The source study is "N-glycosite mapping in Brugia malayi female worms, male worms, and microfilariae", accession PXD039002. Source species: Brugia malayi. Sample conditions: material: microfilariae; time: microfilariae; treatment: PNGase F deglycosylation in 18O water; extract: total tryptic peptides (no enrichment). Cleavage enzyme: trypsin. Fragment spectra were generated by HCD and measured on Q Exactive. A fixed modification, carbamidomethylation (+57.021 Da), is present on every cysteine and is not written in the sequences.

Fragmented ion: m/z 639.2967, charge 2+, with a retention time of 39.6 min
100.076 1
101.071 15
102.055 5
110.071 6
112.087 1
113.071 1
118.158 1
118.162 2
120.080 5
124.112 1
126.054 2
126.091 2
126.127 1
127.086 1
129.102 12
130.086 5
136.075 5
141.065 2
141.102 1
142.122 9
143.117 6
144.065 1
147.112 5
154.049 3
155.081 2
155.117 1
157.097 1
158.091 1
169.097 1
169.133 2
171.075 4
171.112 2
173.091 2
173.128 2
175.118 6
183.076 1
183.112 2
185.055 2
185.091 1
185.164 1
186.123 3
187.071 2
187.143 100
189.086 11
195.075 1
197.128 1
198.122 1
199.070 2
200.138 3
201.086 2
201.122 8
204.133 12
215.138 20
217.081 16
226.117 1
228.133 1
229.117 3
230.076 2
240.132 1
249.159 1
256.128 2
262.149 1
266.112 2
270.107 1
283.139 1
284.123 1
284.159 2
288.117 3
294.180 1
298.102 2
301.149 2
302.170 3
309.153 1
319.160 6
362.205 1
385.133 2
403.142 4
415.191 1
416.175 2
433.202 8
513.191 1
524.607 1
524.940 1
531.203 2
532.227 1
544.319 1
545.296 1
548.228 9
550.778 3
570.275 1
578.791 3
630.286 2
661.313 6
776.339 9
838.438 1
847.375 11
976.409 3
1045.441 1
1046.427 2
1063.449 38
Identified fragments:
y1: 147.112
y2: 204.133
y3: 319.160
y4: 433.202
y5: 548.228
y6: 661.313
y7: 776.339
y8: 847.375
y9: 976.409
y10: 1063.449
y10(2+): 532.227
b2: 215.138
b3: 302.170
y1-18: 129.102
y1-17: 130.086
y2-18: 186.123
y3-18: 301.149
y4-18: 415.191
y4-17: 416.175
y5-17: 531.203
y10-18: 1045.441
y10-17: 1046.427
b2-18: 197.128
b3-18: 284.159
a2: 187.143
parent-18(2+): 630.286
EA-28 internal: 173.091
IS-28 internal: 173.128
EA-18 internal: 183.076
IS-18 internal: 183.112
AD internal: 187.071
SE-28 internal: 189.086
SE-18 internal: 199.070
EA internal: 201.086
IS internal: 201.122
SE internal: 217.081
DI internal: 229.117
DN internal: 230.076
SEA-18 internal: 270.107
SEA internal: 288.117
SEAD internal: 403.142
immonium E: 102.055
Proposed peptide: TISEADIDNDGK
ID confidence: high
Formula: C51H84N14O24; Monoisotopic mass: 1276.5783 Da; Precursor mass error: +0.4 ppm; From protein: Bm7565 (Bm7565, A0A0K0JSX1); Order not shown by the fragments: T1-I2